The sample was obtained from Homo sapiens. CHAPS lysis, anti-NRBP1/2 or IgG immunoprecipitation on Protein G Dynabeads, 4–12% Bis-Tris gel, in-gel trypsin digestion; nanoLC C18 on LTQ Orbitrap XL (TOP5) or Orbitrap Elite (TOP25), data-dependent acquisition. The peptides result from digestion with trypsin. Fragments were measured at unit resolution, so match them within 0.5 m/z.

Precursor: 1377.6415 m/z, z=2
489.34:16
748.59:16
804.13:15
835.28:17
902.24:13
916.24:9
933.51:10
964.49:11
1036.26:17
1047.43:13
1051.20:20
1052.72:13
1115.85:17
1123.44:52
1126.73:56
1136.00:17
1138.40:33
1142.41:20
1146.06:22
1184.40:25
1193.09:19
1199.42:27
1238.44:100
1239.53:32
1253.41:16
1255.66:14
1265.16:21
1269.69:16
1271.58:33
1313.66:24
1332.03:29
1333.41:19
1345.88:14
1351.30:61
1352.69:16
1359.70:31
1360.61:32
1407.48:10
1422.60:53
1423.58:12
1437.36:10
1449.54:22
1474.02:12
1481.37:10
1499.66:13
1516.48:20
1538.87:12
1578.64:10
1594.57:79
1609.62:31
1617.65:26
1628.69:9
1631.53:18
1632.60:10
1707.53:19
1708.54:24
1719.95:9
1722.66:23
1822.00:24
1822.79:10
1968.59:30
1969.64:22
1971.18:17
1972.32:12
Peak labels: nothing assigned
Sequence: unassigned